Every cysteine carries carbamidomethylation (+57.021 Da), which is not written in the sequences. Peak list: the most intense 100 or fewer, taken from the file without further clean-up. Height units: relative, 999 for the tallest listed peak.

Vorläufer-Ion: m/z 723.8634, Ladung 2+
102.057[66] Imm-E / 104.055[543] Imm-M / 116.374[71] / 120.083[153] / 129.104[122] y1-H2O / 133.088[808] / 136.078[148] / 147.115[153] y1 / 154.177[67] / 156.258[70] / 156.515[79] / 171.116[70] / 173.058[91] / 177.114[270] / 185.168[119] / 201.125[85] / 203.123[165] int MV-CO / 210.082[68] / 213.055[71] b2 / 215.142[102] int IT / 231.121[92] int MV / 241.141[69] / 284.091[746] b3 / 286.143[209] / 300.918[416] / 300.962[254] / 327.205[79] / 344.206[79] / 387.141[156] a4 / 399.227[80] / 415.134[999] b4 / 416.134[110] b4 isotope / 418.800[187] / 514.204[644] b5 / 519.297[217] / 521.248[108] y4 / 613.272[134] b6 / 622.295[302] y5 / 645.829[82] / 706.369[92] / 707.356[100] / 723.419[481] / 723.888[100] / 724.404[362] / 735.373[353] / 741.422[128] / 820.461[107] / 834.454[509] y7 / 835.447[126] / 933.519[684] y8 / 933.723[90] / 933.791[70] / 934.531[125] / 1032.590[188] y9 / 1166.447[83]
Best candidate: DN[-17.0265]AMVVVITNMEK - 70%
Neutral mass: 1445.712 Da

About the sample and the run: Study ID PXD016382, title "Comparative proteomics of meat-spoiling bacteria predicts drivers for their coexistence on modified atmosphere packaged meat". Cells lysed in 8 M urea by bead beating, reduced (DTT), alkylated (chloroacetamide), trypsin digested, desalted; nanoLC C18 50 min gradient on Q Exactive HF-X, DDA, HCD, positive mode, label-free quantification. The sample: material: bacterial cells; medium: meat simulation medium; time: exponential growth phase. Proteolysis: trypsin. Fragmentation: HCD; instrument: Q Exactive HF-X.